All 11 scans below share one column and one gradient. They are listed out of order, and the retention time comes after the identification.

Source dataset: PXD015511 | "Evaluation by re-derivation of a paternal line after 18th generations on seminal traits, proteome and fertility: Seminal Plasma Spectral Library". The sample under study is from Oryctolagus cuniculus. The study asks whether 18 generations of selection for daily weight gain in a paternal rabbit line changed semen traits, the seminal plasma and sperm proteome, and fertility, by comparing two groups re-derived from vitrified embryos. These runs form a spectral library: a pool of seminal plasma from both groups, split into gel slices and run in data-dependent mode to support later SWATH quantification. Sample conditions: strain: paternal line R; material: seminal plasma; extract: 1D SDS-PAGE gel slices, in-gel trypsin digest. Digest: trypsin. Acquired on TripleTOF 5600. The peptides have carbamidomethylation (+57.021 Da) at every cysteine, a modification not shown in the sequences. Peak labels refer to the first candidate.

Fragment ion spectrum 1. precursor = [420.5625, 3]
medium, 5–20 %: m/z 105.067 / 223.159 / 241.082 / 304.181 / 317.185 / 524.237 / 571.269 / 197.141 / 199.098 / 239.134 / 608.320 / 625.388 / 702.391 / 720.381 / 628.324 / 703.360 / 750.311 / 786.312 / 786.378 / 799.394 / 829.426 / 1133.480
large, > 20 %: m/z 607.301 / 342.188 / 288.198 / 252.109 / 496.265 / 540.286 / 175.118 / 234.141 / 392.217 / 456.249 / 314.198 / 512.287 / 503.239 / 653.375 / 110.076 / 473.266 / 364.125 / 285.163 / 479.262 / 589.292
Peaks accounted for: y2 +SK (234.141) | y4 +GT (392.217) | y6 +SQ (607.301) | y7 +I (720.381) | b2 +RQ (285.163) | b3 +G (342.188) | b5 +PT (540.286) | b6 +I (653.375) | y3-H2O (317.185) | y5-NH3 (503.239) | y6-H2O (589.292) | y7-H2O (702.391) | y7-NH3 (703.360) | y10-H2O 2+ (479.262) | a3 (314.198) | a5 (512.287)
Putative peptide: RQGPTISQGTSK, 99%
Eluted at 9.6 min

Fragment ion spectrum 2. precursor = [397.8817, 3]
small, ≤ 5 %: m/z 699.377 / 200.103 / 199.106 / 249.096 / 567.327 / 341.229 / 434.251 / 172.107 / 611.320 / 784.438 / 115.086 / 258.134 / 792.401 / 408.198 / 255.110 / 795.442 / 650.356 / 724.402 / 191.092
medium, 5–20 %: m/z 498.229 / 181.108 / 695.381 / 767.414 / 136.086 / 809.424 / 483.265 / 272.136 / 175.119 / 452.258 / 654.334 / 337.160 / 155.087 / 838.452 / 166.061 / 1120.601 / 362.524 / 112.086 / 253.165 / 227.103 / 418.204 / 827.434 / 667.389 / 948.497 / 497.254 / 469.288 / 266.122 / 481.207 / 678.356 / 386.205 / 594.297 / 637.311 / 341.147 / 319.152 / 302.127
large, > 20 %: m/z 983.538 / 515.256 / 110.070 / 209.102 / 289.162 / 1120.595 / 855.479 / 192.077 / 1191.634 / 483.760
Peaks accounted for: y1 +R (175.119) | y2 +N (289.162) | y3 +E (418.204) | y4 +P (515.256) | y4 2+ (258.134) | y6 +LR (784.438) | y7 +A (855.479) | y8 +Q (983.538) | y9 +H (1120.595) | b2 +AH (209.102) | b3 +Q (337.160) | b4 +A (408.198) | y2-NH3 (272.136) | y4-NH3 (498.229) | y5-NH3 (654.334) | y6-NH3 (767.414) | y7-NH3 (838.452) | y8-H2O 2+ (483.265) | y8-NH3 2+ (483.760) | b2-H2O (191.092) | b3-H2O (319.152) | a2 (181.108) | parent (1191.634) | int. QA-CO (172.107) | int. PE-CO (199.106) | int. QA (200.103) | int. PE (227.103) | int. HQ (266.122) | int. PEN (341.147) | int. ALR (341.229) | int. QALR (469.288) | imm. H (110.070) | imm. R-NH3 (112.086)
Putative peptide: AHQALRPENR, 99%
Eluted at 7.5 min

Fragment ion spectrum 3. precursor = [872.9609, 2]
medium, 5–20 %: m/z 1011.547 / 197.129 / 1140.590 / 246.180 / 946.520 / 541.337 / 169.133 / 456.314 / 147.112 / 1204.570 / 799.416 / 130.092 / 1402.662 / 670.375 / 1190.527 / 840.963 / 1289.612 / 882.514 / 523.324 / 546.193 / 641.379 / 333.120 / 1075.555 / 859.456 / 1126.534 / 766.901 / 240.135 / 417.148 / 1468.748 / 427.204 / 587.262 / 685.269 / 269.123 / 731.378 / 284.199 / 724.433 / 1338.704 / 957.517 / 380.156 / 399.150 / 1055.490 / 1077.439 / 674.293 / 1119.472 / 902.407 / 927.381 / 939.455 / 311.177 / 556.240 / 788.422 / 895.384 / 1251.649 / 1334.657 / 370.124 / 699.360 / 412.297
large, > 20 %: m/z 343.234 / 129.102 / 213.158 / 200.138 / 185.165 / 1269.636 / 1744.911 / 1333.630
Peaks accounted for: y1 +K (147.112) | y2 +V (246.180) | y3 +P (343.234) | y4 +I (456.314) | y7 +M[Oxidation]GQ (788.422) | y8 +A (859.456) | y9 +S (946.520) | y10 +E (1075.555) | y11 +E (1204.570) | y12 +E (1333.630) | y13 2+ +K (731.378) | b2 +VL (213.158) | b3 +A (284.199) | b4 +K (412.297) | b5 +E (541.337) | b6 +E (670.375) | b7 +E (799.416) | b12 (1289.612) | b13 +I (1402.662) | y1-H2O (129.102) | y7-CH4SO (724.433) | y10-CH4SO (1011.547) | y11-CH4SO (1140.590) | y12-CH4SO (1269.636) | b5-H2O (523.324) | a2 (185.165) | parent-CH4SO 2+ (840.963) | parent (1744.911) | int. PV-CO (169.133) | int. PV (197.129) | int. AK (200.138) | int. M[Oxidation]GQ (333.120)
Putative peptide: VLAKEEESAM[Oxidation]GQIPVK, 99%
Eluted at 22.3 min

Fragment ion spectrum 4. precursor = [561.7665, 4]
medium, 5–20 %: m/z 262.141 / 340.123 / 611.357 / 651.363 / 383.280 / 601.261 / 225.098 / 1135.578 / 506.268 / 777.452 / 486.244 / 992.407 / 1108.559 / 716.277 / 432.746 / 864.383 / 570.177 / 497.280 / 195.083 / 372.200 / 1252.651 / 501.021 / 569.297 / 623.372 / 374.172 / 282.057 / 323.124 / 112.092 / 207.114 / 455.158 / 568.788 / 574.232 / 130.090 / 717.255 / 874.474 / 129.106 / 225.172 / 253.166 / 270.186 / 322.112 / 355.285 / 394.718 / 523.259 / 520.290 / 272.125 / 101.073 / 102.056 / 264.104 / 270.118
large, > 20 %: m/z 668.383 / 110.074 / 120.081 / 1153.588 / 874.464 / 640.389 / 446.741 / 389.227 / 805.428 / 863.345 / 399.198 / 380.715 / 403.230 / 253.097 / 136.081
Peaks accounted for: y2 +DK (262.141) | y3 +H (399.198) | y5 +DS (601.261) | y6 +D (716.277) | y7 +F (863.345) | y8 +E (992.407) | b3 +RII (383.280) | b5 +NN (611.357) | b6 +G (668.383) | b7 +H (805.428) | b7 2+ (403.230) | b8 2+ +S (446.741) | b10 +FN (1153.588) | b11 +V (1252.651) | b2-NH3 (253.166) | b6-NH3 (651.363) | b7-NH3 2+ (394.718) | b8-H2O (874.464) | b10-H2O (1135.578) | b10-NH3 2+ (568.788) | a3 (355.285) | a6 (640.389) | a7 (777.452) | int. HS (225.098) | int. DSH-H2O (322.112) | int. DSH (340.123) | imm. E (102.056) | imm. H (110.074) | imm. F (120.081)
Putative peptide: RIINNGHSFNVEFDDSHDK, 99%
Eluted at 25.2 min

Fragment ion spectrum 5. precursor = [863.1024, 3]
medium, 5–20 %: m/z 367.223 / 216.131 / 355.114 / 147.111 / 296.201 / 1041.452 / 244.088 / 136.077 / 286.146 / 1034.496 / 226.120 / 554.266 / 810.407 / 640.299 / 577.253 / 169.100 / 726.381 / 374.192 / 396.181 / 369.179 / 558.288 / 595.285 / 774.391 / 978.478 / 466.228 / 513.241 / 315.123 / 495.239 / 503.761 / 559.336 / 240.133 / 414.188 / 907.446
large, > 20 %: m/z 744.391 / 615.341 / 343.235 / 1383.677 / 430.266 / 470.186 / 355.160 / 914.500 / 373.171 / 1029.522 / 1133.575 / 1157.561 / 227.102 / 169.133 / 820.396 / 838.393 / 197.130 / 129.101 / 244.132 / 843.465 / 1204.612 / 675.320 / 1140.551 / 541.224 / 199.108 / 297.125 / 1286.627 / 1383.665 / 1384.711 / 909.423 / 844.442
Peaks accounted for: y1 +K (147.111) | y3 +PV (343.235) | y4 +S (430.266) | y6 +GQ (615.341) | y7 +E (744.391) | y8 +V (843.465) | y9 +A (914.500) | y10 +D (1029.522) | y11 +Q (1157.561) | y12 +E (1286.627) | y13 +P (1383.677) | b2 +DK (244.132) | b3 +E (373.171) | b6 +SSK (675.320) | b7 +Y (838.393) | b9 +PV (1034.496) | b10 +V (1133.575) | b11 +A (1204.612) | y1-H2O (129.101) | y7-H2O (726.381) | y11-NH3 (1140.551) | b2-H2O (226.120) | b2-NH3 (227.102) | b3-H2O (355.160) | b7-H2O (820.396) | b10-H2O 2+ (558.288) | b18-NH3 2+ (978.478) | a2 (216.131) | int. PV-CO (169.133) | int. PV (197.130) | int. SSKY (466.228) | int. PEQD (470.186) | int. PEQDA (541.224) | imm. Y (136.077)
Putative peptide: DKESSKYPVVAPEQDAVEGQSPVK, 99%
Eluted at 27.4 min

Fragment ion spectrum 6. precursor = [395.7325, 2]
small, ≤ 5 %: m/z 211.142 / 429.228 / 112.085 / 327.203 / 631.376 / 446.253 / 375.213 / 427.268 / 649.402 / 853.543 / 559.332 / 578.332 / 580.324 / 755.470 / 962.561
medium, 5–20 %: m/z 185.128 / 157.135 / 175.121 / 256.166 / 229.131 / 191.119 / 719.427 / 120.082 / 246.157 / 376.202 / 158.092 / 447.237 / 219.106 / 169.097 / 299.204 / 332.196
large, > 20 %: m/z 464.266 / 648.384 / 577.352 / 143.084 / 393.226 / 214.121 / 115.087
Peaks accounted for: y1 +R (175.121) | y2 +A (246.157) | y3 +F (393.226) | y4 +A (464.266) | y5 +L (577.352) | y6 +A (648.384) | y7 +A (719.427) | b2 +AA (143.084) | b3 +A (214.121) | b4 +L (327.203) | y1-NH3 (158.092) | y2-NH3 (229.131) | y3-NH3 (376.202) | y4-H2O (446.253) | y4-NH3 (447.237) | a2 (115.087) | int. AAL (256.166) | imm. F (120.082)
Putative peptide: AAALAFAR, 99%
Eluted at 23.4 min

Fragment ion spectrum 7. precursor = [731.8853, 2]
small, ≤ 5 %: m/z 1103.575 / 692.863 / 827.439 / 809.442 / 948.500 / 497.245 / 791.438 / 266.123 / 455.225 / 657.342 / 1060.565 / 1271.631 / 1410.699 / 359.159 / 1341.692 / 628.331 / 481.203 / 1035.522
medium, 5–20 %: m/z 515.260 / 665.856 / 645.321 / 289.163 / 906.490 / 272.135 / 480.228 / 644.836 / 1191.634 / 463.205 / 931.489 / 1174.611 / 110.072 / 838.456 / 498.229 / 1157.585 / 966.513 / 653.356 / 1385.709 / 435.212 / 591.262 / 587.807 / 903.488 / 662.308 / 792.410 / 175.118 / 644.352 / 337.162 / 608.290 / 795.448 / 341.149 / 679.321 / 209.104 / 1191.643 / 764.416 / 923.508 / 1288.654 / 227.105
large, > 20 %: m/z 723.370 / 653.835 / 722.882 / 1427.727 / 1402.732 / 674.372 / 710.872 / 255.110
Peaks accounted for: y1 +R (175.118) | y2 +N (289.163) | y4 +PE (515.260) | y10 (1191.634) | y11 2+ +R (674.372) | b2 +DR (272.135) | b4 +AH (480.228) | b5 +Q (608.290) | b6 +A (679.321) | b7 +L (792.410) | b8 +R (948.500) | b10 +PE (1174.611) | b10 2+ (587.807) | b11 +N (1288.654) | b11 2+ (644.836) | y4-H2O (497.245) | y4-NH3 (498.229) | y5-H2O (653.356) | y7-NH3 (838.456) | y8-NH3 (966.513) | y9-NH3 (1103.575) | y11-NH3 2+ (665.856) | b2-NH3 (255.110) | b4-NH3 (463.205) | b5-NH3 (591.262) | b6-NH3 (662.308) | b8-NH3 (931.489) | b10-NH3 (1157.585) | b11-NH3 (1271.631) | a7 (764.416) | parent-H2O 2+ (722.882) | parent-NH3 2+ (723.370) | int. AH (209.104) | int. PE (227.105) | int. HQ (266.123) | int. AHQ (337.162) | imm. H (110.072)
Putative peptide: DRAHQALRPENR, 99%
Eluted at 8.1 min

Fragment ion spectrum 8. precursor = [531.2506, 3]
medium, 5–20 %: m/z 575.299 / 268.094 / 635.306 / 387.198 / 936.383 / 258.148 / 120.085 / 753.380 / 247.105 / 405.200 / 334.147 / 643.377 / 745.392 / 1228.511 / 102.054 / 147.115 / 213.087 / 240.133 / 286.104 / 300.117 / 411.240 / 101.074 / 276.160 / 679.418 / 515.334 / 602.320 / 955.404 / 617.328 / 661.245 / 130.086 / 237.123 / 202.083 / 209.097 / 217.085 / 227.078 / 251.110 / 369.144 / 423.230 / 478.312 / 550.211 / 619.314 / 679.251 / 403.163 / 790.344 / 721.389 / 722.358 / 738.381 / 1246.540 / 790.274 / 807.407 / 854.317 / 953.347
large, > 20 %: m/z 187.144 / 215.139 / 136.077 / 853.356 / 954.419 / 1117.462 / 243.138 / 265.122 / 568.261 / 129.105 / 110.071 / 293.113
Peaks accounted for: y1 +K (147.115) | y2 +E (276.160) | y3 +E (405.200) | y4 +Y (568.261) | b2 +TL (215.139) | b6 (721.389) | y1-H2O (129.105) | y1-NH3 (130.086) | y2-H2O (258.148) | y3-H2O (387.198) | y7-H2O (853.356) | y8-H2O (954.419) | y8-NH3 (955.404) | y9-H2O (1117.462) | y10-H2O (1246.540) | b5-H2O (602.320) | a2 (187.144) | int. TD (217.085) | int. LE (243.138) | int. YT (265.122) | int. EY (293.113) | imm. E (102.054) | imm. Y (136.077)
Putative peptide: TLLEYTDTSYEEK, 99%
Eluted at 25.9 min

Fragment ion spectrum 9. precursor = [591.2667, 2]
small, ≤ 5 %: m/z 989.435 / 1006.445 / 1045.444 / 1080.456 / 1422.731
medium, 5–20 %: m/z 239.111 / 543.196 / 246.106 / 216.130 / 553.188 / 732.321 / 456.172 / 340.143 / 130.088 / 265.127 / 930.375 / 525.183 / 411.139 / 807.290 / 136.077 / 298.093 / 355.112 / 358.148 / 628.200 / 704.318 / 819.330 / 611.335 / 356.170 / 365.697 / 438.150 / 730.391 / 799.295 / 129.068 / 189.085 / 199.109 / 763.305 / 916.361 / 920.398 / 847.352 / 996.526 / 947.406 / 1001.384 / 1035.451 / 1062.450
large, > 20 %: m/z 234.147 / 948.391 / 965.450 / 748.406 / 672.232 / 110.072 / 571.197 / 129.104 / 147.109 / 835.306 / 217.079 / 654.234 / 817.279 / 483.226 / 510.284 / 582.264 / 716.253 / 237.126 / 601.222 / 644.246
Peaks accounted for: y2 +SK (234.147) | y4 +YL (510.284) | y5 +T (611.335) | y6 +H (748.406) | y8 +GC (965.450) | y8 2+ (483.226) | b2 +TD (217.079) | b5 +GCH (571.197) | b6 +T (672.232) | b7 +Y (835.306) | b8 +L (948.391) | y1-H2O (129.104) | y1-NH3 (130.088) | y2-H2O (216.130) | y6-H2O (730.391) | y6-H2O 2+ (365.697) | y9-H2O (1062.450) | b5-H2O (553.188) | b6-H2O (654.234) | b7-H2O (817.279) | b8-H2O (930.375) | a2 (189.085) | a3 (246.106) | a5 (543.196) | a6 (644.246) | a8 (920.398) | parent-H2O 2+ (582.264) | int. HT (239.111) | imm. H (110.072) | imm. Y (136.077)
Putative peptide: TDGCHTYLSK, 99%
Eluted at 11.8 min

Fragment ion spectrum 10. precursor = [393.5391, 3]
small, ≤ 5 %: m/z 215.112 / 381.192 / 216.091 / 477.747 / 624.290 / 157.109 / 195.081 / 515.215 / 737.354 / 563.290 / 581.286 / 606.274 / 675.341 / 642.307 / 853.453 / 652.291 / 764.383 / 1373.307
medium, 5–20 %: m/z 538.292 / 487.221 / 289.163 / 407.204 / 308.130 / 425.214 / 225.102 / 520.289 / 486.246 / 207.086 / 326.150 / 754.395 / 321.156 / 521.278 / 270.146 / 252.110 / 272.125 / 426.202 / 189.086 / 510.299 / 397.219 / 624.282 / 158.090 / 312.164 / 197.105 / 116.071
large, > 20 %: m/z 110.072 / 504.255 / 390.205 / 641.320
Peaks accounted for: y3 +GGR (289.163) | y4 +T (390.205) | y5 +N (504.255) | y6 +H (641.320) | y6 2+ (321.156) | y7 +L (754.395) | y8 +V (853.453) | y10 2+ +ST (521.278) | b2 +HS (225.102) | b3 +T (326.150) | b4 +V (425.214) | b5 +L (538.292) | y1-H2O (157.109) | y1-NH3 (158.090) | y2-NH3 (215.112) | y5-H2O (486.246) | y5-NH3 (487.221) | y6-NH3 (624.282) | y7-NH3 (737.354) | b2-H2O (207.086) | b3-H2O (308.130) | b4-H2O (407.204) | b5-H2O (520.289) | a2 (197.105) | a4 (397.219) | int. ST (189.086) | int. HN (252.110) | imm. H (110.072)
Putative peptide: HSTVLHNTGGR, 99%
Eluted at 7.3 min

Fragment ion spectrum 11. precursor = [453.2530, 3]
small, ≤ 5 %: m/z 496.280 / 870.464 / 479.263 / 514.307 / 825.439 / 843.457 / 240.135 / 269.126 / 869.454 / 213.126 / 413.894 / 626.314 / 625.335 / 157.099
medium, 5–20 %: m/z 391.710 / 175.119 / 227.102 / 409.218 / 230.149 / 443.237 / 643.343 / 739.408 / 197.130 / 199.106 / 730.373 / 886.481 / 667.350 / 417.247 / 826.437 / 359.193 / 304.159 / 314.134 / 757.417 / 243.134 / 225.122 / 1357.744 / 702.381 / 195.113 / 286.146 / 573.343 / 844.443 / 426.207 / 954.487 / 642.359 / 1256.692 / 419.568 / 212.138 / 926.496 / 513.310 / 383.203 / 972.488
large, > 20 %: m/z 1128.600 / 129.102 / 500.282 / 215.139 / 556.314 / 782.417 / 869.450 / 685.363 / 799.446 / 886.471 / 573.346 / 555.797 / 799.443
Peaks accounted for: y1 +R (175.119) | y2 +E (304.159) | y4 +LR (573.346) | y5 +E (702.381) | y6 +P (799.443) | y7 +S (886.471) | y8 2+ +L (500.282) | y9 +E (1128.600) | y10 +K (1256.692) | y10 3+ (419.568) | b2 +TK (230.149) | b3 +E (359.193) | y2-H2O (286.146) | y3-NH3 (443.237) | y4-NH3 (556.314) | y5-NH3 (685.363) | y6-NH3 (782.417) | y6-NH3 2+ (391.710) | y7-NH3 (869.450) | y9-H2O 2+ (555.797) | b2-H2O (212.138) | b2-NH3 (213.126) | parent (1357.744) | int. PE-CO (199.106) | int. EL-CO (215.139) | int. EL-H2O (225.122) | int. PE (227.102) | int. EL (243.134) | int. SPE (314.134)
Putative peptide: TKELSPELRER, 99%
Eluted at 14.5 min